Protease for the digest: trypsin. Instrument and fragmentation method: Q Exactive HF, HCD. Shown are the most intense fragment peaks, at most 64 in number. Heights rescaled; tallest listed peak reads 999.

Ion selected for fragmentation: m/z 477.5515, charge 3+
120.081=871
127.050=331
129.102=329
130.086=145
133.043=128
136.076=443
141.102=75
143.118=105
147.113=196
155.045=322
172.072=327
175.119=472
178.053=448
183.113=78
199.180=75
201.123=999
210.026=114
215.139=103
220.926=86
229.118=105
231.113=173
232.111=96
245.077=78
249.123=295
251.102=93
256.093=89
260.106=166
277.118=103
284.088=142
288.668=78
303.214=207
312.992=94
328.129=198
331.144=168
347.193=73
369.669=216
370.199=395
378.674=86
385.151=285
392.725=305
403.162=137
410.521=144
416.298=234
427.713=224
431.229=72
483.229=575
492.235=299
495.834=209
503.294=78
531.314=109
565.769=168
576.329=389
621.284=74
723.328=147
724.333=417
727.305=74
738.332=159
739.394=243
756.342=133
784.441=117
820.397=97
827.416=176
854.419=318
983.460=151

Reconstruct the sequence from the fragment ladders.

A neutral mass of 1429.633 Da follows from the precursor at m/z 477.5515 with charge 3+.

y ladder as read from the C-terminus, with water plus a proton (19.018) as the base:
y1 175.119: +156.101 = R
y2 303.214: +128.095 = K
y3 416.298: +113.084 = L/I
y4 576.329: +160.031 = C(+57.02)
y5 739.394: +163.065 = Y
y6 854.419: +115.025 = D
y7 983.460: +129.041 = E
Interval from the last y ion to the full peptide (MH+): 447.18 = a gap, not read here

These singly charged ions give only part of the sequence: {447.18}EDYC(cam)LKR. Leu and Ile weigh the same, so both are written L.

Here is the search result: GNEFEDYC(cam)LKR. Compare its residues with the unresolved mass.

The gap of 447.18 is GNEF, calculated 447.175.
Its calculated mass is 1429.630 Da, and the precursor gives 1429.633.

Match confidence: 0.99
Assigned peaks: 175.119 y1 +R, 303.214 y2 +K, 416.298 y3 +L, 576.329 y4 +C(cam), 288.668 y4^2+, 739.394 y5 +Y, 370.199 y5^2+, 854.419 y6 +D, 427.713 y6^2+, 983.460 y7 +E, 492.235 y7^2+, 565.769 y8^2+ +F, 172.072 b2 +GN, 483.229 y7-H2O^2+, 621.284 y9-H2O^2+, 155.045 b2-NH3, 284.088 b3-NH3, 245.077 internal ED, 249.123 internal EF-CO, 277.118 internal EF, 120.081 immonium F, 133.043 immonium C(cam), 136.076 immonium Y